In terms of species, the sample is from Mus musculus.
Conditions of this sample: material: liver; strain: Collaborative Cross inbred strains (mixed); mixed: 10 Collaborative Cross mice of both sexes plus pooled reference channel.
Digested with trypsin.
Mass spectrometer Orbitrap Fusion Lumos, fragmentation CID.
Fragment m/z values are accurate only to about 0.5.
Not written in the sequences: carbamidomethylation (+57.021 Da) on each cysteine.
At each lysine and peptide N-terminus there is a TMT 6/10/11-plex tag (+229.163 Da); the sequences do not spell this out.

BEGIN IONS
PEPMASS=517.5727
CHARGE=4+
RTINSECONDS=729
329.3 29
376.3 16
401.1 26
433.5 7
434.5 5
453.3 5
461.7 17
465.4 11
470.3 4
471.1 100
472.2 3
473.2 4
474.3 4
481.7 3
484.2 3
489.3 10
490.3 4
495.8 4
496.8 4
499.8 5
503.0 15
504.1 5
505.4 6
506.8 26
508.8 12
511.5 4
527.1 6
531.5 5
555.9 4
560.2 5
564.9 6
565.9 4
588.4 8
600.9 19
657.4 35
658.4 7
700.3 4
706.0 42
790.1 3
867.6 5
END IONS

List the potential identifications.
HFNSQKPIPAIK
ID confidence: 99%

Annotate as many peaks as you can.
y4++: 329.3
y1: 376.3
b6+++: 401.1
b8+++: 471.1
y2: 489.3
y2 13C: 490.3
b6++: 600.9
y4: 657.4
y4 13C: 658.4
b8++: 706.0
b10++: 790.1
y6: 867.6

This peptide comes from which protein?
Dihydropyrimidine dehydrogenase [NADP(+)] (Dpyd, Q8CHR6), residues 911 to 922.

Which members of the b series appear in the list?
b6, b8 and b10.

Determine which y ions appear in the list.
y1, y2, y4 and y6.